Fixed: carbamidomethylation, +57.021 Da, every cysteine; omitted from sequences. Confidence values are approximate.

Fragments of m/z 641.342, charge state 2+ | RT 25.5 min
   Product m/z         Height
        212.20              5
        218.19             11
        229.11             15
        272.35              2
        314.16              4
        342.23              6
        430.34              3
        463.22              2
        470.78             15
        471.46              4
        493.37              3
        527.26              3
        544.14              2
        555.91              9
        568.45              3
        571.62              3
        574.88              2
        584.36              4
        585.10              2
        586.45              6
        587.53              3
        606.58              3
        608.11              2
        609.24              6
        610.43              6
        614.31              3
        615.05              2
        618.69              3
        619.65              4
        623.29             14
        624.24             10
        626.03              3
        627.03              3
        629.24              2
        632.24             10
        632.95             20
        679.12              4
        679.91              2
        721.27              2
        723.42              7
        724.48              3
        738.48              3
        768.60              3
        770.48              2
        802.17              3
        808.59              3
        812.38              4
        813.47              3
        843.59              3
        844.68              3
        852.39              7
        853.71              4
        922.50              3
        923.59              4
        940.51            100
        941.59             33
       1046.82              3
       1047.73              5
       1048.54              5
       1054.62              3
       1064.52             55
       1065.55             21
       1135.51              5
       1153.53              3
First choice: NGGLPWARPDAK
Confidence: 99%
Formula: C57H88N18O16; Calculated mass: 1280.6626 Da; Share of listed intensity explained: 65%; Cleavages seen: 9 of 11; Neutral mass: 1280.669 Da; Order taken from the database: W6-A7, P9-D10
Labelled peaks: 212.20 is b3-NH3+, 218.19 is y2+, 229.11 is b3+, 314.16 is a4+, 342.23 is b4+, 430.34 is y4+, 470.78 is y8++, 527.26 is y9++, 555.91 is y10++, 584.36 is y11++, 586.45 is y5+, 587.53 is y5+ 13C, 632.24 is prec-H2O++, 843.59 is y7+, 852.39 is b8+, 922.50 is y8-H2O+, 940.51 is y8+, 941.59 is y8+ 13C, 1064.52 is b10+, 1065.55 is b10+ 13C, 1135.51 is b11+

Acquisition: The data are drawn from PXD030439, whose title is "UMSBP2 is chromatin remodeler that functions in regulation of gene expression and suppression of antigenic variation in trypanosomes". Source organism: Trypanosoma brucei. The sample: material: cell lysate; treatment: affinity pull-down with TbUMSBP2 bait; extract: high-salt eluate, SDS-PAGE gel band, tryptic digest. Digestion of the proteins employed trypsin. The spectra come from LTQ Orbitrap, and fragmentation was by CID. The fragment scans are low resolution (about ±0.5 m/z).